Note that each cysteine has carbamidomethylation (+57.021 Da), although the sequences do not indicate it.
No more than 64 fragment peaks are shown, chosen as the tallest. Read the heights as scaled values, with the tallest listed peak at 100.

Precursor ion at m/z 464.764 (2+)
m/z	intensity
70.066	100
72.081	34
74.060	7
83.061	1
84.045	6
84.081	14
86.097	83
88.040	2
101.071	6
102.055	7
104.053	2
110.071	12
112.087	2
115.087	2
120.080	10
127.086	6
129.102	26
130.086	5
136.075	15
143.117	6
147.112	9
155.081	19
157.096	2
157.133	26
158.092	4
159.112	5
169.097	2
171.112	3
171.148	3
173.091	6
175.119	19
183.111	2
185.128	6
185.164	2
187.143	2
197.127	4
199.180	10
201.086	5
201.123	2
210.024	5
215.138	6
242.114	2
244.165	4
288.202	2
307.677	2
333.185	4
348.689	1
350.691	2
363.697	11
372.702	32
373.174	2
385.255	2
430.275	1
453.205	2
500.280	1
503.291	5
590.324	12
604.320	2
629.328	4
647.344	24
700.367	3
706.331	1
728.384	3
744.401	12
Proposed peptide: ALPGSGISAR - 99%
Modifications: none | Monoisotopic mass: 927.5138 Da | Matched intensity: 62% | Bond coverage: 6 of 9 | Species: Phaeocystis antarctica | Precursor neutral mass: 927.513 Da | Order not fixed by the main ion series: A1-L2, G6-I7, S8-A9
What each peak is:
| m/z | ion |
|---|---|
| 70.066 | Imm-P |
| 86.097 | Imm-L/I |
| 372.702 | y8^2 |
| 157.133 | a2 |
| 647.344 | y7 |
| 155.081 | int(PG) |
| 175.119 | y1 |
| 590.324 | y6 |
| 744.401 | y8 |
| 363.697 | y8-18^2 |
| 185.128 | b2 |
| 127.086 | int(PG-28) |
| 143.117 | int(GI-28) |
| 503.291 | y5 |
| 158.092 | y1-17 |
| 629.328 | y7-18 |
| 333.185 | y3 |
| 171.112 | int(GI) |
| 242.114 | int(PGS) |
| 201.123 | int(IS) |
| 183.111 | int(IS-18) |
| 112.087 | Imm-R-17 |

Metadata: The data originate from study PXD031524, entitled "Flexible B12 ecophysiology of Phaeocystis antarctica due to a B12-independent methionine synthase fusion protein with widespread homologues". The sample originates from Phaeocystis antarctica. enzyme=trypsin. The spectra were recorded on Q Exactive.